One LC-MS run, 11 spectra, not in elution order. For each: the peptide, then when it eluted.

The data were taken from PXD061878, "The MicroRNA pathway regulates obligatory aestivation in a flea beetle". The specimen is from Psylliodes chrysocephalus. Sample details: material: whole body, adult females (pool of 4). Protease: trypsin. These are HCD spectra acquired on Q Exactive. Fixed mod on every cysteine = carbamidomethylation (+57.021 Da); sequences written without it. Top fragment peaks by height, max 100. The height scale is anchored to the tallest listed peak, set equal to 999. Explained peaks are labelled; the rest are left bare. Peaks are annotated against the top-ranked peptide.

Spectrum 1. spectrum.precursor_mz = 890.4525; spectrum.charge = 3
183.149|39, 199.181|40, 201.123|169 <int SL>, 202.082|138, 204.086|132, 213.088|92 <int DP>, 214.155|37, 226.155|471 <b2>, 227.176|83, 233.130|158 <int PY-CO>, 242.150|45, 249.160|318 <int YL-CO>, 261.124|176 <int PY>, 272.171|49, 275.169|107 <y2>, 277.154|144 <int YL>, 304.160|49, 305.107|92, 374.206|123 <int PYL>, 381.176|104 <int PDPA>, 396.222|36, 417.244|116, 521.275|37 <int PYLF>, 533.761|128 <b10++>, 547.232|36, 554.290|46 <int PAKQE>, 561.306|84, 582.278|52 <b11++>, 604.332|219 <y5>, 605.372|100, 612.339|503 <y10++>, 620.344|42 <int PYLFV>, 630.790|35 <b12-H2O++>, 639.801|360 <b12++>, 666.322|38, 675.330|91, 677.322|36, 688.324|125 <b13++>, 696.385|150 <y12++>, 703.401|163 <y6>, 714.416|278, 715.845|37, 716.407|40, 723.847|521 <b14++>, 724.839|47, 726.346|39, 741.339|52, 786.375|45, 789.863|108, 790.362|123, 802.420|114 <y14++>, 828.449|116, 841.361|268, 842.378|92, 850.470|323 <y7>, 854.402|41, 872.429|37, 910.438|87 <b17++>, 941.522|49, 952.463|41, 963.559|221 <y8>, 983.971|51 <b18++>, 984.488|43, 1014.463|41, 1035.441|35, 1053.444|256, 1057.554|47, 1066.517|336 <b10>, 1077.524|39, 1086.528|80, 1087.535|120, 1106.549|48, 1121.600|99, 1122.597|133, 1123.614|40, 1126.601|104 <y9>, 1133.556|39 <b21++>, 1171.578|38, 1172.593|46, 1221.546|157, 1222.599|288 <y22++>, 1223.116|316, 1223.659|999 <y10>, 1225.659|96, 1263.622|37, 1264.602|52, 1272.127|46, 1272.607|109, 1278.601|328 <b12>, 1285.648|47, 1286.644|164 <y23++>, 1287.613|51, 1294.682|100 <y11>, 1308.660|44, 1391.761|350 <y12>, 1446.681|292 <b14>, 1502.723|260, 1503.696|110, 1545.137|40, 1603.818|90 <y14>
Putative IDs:
1. PKPAKQEGDDPDPAPYLFVSLEQK - 0.99
tR = 46.4 min

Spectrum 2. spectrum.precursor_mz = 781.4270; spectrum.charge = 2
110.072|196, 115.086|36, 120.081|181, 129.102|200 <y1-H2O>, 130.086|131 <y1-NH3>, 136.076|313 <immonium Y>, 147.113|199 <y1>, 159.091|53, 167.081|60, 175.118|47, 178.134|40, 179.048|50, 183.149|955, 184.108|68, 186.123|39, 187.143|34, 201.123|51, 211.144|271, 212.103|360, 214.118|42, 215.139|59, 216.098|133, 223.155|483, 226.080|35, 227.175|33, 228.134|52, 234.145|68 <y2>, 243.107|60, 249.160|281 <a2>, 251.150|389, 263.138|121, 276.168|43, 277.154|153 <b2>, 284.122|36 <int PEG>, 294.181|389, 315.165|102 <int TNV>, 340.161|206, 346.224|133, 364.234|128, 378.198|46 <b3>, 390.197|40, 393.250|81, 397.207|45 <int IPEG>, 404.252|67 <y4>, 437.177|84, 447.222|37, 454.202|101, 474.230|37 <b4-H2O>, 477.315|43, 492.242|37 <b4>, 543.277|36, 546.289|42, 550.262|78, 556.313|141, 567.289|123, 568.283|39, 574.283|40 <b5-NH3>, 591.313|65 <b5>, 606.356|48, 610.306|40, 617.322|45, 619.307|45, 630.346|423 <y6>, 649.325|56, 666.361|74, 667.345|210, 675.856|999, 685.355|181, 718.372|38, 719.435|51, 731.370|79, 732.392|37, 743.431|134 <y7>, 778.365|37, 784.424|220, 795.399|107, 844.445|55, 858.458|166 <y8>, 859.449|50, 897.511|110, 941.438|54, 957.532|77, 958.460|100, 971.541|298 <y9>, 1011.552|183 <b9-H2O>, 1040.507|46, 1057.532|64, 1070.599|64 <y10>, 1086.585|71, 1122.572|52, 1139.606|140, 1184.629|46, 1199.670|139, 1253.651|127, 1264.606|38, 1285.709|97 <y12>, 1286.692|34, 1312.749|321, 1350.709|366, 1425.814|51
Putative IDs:
1. YLTNVLDIPEGISK - 0.99
tR = 63.2 min

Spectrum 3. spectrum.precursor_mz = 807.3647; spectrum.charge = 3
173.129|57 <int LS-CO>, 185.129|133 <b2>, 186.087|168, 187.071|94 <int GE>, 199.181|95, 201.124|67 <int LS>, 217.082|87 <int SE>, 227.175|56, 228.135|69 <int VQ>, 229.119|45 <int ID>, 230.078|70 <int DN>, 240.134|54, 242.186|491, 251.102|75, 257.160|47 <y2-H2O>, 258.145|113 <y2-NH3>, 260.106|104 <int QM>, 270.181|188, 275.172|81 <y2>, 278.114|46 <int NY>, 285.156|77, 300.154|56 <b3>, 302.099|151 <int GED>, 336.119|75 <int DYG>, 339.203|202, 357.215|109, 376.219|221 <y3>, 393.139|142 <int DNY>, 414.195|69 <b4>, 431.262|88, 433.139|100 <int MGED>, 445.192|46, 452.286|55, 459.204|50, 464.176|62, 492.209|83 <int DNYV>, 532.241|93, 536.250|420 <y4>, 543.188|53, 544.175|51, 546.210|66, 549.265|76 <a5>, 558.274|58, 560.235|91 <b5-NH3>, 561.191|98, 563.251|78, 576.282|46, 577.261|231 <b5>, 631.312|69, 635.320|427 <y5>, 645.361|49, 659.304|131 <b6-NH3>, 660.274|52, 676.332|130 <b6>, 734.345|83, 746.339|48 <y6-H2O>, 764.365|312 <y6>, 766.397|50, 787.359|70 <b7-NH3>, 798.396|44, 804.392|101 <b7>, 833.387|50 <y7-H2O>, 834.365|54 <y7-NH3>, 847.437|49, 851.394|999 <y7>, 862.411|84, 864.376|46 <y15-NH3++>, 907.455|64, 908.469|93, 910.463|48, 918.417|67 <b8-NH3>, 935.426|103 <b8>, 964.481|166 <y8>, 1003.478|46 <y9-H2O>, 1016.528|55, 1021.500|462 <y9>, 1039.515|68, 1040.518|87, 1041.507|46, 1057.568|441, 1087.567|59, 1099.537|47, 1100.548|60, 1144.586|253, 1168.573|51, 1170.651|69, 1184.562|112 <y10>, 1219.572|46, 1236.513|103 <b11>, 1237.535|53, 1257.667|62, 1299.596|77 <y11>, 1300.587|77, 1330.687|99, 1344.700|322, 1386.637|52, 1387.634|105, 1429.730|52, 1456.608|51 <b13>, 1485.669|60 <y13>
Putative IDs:
1. AIDNYVQMGEDYGLSEVCTQK - 0.99
tR = 61.6 min

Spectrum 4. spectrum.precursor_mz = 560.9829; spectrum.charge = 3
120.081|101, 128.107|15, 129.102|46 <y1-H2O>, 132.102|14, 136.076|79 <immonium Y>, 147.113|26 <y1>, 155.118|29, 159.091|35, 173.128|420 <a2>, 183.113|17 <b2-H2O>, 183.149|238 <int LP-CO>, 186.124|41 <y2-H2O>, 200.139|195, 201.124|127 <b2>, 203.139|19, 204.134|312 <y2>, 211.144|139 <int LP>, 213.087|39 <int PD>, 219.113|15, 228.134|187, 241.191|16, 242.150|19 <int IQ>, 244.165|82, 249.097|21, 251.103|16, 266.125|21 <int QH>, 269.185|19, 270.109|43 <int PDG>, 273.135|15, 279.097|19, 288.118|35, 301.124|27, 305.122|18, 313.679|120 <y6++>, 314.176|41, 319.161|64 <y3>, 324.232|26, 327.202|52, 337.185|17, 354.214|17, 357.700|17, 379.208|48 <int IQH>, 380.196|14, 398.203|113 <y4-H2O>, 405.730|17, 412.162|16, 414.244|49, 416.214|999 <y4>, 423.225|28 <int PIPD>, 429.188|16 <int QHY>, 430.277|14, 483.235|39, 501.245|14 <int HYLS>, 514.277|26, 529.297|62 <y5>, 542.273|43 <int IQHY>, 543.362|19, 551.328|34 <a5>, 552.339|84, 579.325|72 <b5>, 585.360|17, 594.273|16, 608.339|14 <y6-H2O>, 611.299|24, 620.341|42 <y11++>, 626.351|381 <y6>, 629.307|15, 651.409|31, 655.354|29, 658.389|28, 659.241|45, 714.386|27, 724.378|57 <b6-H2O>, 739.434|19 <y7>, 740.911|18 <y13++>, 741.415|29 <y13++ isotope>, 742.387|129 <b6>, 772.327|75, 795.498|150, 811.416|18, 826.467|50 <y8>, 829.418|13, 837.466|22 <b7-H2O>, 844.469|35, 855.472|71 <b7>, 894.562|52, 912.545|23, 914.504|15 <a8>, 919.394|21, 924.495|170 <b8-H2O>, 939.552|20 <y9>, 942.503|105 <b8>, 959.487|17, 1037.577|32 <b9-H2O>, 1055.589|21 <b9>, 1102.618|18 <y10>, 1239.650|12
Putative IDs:
1. SLIQHYLSLPIPDGK - 0.99
tR = 58.7 min

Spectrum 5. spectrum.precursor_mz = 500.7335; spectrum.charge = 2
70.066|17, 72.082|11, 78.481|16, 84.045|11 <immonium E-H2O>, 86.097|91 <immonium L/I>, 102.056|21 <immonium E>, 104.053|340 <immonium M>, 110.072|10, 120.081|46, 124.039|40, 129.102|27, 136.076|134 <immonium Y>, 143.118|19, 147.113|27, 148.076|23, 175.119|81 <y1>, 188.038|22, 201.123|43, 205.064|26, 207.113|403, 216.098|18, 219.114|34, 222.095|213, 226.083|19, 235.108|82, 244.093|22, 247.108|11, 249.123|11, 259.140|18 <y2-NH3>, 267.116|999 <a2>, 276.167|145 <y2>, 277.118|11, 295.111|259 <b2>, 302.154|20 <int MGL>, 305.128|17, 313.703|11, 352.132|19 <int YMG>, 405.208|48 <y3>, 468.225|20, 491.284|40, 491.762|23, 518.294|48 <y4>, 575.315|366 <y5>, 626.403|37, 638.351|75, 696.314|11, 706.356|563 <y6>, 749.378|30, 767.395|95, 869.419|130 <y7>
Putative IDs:
1. MYMGLETR - 0.99
tR = 30.0 min

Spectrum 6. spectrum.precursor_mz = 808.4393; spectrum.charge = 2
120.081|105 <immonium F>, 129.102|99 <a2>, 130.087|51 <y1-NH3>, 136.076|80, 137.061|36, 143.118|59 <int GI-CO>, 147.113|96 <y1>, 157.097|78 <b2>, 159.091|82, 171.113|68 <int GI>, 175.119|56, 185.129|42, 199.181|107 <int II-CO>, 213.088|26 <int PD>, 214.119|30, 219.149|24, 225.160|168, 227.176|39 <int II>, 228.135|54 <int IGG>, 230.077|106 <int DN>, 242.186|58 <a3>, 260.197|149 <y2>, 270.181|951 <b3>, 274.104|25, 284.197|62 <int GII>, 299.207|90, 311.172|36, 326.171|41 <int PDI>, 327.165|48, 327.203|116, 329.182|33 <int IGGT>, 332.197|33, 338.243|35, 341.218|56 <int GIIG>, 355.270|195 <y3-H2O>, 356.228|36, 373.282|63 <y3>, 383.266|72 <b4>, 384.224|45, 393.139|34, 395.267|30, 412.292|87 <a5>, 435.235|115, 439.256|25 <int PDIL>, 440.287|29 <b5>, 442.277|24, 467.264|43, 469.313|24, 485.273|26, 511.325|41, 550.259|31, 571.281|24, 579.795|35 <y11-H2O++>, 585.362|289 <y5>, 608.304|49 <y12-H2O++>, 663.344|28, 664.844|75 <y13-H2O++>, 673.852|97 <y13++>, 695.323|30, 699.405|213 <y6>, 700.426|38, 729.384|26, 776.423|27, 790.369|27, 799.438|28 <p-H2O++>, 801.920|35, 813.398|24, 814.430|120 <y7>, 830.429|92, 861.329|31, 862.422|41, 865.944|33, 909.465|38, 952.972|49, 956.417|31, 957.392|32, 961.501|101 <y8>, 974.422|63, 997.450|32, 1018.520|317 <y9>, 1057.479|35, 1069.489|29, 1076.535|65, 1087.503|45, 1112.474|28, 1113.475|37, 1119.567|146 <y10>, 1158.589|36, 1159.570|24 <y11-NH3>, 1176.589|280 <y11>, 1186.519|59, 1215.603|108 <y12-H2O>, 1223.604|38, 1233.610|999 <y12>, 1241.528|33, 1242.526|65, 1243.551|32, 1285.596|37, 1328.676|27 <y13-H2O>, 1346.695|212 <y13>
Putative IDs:
1. VGIIGGTGFDNPDILK - 0.99
tR = 62.7 min

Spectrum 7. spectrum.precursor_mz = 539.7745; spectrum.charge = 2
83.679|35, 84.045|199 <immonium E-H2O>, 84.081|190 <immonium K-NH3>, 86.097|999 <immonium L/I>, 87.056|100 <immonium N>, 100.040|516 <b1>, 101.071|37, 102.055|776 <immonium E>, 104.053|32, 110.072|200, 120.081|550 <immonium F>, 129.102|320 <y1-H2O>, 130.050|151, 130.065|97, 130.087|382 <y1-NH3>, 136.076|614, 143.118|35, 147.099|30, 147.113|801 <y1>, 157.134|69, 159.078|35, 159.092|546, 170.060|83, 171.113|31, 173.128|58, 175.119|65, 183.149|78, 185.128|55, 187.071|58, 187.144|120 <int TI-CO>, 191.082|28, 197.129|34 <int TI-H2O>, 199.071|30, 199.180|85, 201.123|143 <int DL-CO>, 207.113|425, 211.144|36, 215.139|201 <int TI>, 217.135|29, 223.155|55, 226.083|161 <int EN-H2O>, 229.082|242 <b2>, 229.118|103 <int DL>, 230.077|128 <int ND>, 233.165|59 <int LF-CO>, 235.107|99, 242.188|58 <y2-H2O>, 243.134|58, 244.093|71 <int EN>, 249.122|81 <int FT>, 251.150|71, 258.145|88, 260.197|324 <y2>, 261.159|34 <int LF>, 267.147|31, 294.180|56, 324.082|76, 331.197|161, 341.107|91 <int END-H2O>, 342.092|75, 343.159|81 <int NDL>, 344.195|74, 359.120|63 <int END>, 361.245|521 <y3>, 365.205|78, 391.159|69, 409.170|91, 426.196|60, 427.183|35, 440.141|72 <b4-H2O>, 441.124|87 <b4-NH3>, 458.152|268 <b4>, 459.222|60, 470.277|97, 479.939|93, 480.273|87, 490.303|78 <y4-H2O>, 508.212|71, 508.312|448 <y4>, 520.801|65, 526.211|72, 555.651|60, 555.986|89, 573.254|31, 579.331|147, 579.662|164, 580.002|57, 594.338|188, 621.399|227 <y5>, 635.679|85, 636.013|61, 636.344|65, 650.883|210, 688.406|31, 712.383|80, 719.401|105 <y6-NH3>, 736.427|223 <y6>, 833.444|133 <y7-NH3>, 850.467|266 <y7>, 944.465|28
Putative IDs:
1. [Acetyl]-GENDLFTIK - 0.99
tR = 62.1 min

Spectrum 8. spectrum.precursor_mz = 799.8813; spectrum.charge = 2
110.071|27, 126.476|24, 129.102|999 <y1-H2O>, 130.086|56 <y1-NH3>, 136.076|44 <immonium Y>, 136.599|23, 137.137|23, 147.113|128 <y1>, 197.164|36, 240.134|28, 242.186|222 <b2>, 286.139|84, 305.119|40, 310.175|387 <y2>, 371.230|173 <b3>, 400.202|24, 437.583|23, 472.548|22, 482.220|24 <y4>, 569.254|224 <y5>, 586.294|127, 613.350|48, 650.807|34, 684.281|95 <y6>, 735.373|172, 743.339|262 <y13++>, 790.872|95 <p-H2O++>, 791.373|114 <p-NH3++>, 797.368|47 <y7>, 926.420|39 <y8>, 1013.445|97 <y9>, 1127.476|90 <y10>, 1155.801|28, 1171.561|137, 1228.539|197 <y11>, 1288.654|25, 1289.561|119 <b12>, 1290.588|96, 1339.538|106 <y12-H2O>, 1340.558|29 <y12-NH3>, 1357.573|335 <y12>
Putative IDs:
1. IKETNSELDSGDYK - 0.99
tR = 17.2 min

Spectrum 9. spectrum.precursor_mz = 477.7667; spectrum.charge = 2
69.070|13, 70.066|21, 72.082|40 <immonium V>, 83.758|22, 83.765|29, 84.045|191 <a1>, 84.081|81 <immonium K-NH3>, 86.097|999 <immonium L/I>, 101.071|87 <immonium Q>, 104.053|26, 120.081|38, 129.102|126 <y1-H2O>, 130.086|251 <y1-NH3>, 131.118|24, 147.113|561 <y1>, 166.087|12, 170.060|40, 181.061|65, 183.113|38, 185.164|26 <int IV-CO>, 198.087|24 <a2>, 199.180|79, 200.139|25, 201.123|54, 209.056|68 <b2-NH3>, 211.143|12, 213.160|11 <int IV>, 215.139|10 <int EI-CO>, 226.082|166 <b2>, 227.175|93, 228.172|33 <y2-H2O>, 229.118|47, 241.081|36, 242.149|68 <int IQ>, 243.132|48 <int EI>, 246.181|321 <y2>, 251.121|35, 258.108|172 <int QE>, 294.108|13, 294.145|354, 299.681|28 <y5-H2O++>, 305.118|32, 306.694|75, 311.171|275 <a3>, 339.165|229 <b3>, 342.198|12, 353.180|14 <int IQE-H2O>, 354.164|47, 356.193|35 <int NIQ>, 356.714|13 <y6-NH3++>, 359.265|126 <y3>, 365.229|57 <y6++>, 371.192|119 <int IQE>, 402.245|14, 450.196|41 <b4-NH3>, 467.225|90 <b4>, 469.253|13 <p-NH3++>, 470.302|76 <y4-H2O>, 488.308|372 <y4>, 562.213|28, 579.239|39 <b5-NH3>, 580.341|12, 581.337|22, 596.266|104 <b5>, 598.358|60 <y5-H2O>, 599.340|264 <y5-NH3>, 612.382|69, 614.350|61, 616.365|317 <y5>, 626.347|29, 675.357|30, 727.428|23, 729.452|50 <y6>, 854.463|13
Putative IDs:
1. [Gln->pyro-Glu]-QNIQEIVK - 0.99
tR = 45.3 min

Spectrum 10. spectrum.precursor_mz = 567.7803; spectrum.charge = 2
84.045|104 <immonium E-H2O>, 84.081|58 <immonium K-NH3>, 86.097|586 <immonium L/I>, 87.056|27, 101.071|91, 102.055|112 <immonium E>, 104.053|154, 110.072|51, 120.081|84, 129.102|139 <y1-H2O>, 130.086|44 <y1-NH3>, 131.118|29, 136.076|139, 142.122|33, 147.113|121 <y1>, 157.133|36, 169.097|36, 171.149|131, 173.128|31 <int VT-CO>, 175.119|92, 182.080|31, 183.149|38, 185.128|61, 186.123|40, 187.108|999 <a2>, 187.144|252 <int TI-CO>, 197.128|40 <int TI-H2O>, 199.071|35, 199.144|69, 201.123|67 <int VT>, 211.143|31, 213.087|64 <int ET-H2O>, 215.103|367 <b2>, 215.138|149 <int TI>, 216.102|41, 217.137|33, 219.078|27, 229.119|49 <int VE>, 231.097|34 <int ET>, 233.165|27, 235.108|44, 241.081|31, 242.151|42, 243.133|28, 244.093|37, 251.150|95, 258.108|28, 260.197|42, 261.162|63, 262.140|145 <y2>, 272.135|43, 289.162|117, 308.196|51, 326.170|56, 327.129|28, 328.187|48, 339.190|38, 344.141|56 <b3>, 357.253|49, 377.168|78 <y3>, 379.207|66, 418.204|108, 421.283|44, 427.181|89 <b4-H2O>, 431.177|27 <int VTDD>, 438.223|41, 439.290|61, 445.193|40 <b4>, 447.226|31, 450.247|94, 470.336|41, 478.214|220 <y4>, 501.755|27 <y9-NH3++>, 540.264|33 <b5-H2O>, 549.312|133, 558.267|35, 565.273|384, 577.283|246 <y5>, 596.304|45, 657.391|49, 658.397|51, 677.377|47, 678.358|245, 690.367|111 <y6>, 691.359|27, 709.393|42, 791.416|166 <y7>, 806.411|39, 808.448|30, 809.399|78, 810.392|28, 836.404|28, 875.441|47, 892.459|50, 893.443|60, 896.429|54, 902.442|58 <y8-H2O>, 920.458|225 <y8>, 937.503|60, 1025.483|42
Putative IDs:
1. DVETIVTDDK - 0.99
Probable second peptide in the scan: IHQAVQESMIFENR (3+), giving y1 at 175.119, b2 at 251.150, y2 at 289.162, b3 at 379.207, y3 at 418.204, b4 at 450.247, b5 at 549.312, y4 at 565.273, b6 at 677.377, y5 at 678.358, b7 at 806.411, y6 at 809.399, b8 at 893.443, y7 at 896.429
tR = 30.5 min

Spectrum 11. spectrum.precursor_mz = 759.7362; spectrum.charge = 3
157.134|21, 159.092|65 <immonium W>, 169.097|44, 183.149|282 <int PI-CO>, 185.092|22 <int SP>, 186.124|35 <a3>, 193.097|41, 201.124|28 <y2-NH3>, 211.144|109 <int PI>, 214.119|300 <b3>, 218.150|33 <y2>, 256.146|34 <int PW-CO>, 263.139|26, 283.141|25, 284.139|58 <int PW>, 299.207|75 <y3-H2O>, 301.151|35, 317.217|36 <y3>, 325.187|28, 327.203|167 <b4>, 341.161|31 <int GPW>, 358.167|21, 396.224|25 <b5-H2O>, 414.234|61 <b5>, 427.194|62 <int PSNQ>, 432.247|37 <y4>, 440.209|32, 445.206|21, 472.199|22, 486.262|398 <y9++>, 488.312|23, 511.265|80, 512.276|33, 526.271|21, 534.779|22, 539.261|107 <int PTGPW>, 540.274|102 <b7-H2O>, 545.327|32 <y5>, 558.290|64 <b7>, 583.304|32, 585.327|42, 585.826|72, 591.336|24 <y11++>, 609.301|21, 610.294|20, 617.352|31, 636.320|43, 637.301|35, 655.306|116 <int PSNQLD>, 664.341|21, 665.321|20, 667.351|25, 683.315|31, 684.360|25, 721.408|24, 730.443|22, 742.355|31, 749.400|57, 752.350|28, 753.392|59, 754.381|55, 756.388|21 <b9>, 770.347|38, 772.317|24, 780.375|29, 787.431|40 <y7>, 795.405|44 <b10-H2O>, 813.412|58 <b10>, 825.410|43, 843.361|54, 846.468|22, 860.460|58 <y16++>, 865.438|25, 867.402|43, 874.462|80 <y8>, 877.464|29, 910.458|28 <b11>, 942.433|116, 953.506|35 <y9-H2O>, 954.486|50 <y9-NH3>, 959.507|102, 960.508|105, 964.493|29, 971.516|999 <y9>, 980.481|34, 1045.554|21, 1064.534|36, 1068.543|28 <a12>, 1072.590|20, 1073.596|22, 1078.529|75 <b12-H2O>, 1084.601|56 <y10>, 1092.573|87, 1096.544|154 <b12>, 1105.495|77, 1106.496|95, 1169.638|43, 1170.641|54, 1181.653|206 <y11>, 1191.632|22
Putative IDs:
1. AAALSGSPTGPWPIPSNQLDVAK - 0.99
tR = 63.2 min